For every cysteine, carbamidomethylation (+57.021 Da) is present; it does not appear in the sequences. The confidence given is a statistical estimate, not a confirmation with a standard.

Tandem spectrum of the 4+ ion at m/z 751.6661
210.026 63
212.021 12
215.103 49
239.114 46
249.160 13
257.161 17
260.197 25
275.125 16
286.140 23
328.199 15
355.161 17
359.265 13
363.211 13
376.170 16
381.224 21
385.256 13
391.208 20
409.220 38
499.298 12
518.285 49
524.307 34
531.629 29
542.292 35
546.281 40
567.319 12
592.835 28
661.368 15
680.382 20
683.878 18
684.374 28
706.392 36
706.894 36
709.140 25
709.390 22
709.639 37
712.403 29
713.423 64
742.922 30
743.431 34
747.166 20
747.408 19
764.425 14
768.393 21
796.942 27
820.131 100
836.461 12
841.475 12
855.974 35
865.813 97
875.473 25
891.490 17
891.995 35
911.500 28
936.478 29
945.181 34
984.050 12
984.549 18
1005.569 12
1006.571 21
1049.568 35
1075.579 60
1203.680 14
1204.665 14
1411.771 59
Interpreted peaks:
376.170	internal THH
381.224	a4
385.256	y3
391.208	b4-18
409.220	b4
499.298	y4
518.285	a5
531.629	b14(3+)
546.281	b5
683.878	y23(4+)
706.392	y12(2+)
706.894	y12(2+) 13C
709.140	y24(4+)
709.390	y24(4+) 13C
709.639	y24(4+) 13C2
712.403	y6
747.166	precursor-18(4+)
747.408	precursor-17(4+)
796.942	b14(2+)
820.131	y21(3+)
836.461	b15-18(2+)
841.475	b8
865.813	y22(3+)
875.473	y7
891.490	y15(2+)
891.995	y15(2+) 13C
911.500	y23(3+)
945.181	y24(3+)
1204.665	b11-18
1411.771	y12
Shortlist:
1. AVTHHPVVQRPVRDPPQTLYNVNPIR [highly likely]
PTMs: none
Chemical formula: C134H215N43O36
Precursor mass error: +1.3 ppm
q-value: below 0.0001
Source protein: Uncharacterized protein (LtaPh_2710600, A0A640KKI3)
Protein positions: 902-927
Species: Leishmania tarentolae
Measured neutral mass: 3002.635 Da
Stretches of unproven order: A1-V2, P6-V8, Q9-P11, V12-D14, P15-L19, N21-V22, P24-R26

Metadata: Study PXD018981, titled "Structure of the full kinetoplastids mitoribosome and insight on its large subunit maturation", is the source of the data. The study covers Leishmania tarentolae and Trypanosoma cruzi cruzi. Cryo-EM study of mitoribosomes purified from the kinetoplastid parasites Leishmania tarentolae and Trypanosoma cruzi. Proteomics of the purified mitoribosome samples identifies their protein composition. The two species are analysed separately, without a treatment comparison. The proteins were cleaved with trypsin. Peptides were fragmented with HCD and the spectra were recorded on Q Exactive.